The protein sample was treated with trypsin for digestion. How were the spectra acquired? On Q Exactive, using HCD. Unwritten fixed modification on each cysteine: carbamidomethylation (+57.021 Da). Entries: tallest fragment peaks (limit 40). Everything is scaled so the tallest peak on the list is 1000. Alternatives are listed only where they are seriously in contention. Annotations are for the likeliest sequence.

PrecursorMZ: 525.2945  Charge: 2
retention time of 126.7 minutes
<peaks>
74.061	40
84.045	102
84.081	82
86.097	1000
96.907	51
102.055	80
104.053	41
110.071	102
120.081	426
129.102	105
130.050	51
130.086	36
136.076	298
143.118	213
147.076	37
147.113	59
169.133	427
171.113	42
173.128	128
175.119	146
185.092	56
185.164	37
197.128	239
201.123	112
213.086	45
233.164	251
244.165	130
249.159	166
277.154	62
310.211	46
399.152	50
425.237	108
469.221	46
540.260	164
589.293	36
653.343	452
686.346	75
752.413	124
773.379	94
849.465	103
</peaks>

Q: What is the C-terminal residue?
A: Arginine, symbol R.

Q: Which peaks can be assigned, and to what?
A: L/I immonium (86.097) | M immonium (104.053) | Y immonium (136.076) | internal PV-28 (169.133) | a2 (173.128) | y1 (175.119) | internal SP (185.092) | internal PV (197.128) | b2 (201.123) | internal PVL (310.211) | y7^2+ (425.237) | y3 (469.221) | y4 (540.260) | y5 (653.343) | y6 (752.413) | y7 (849.465)

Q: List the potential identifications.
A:
* LSPVLAMYR (0.99)

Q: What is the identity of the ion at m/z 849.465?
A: The peak at m/z 849.465 is assigned to y7, which represents the last 7 residues (PVLAMYR), charge 1+.

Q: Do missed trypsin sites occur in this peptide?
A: None present.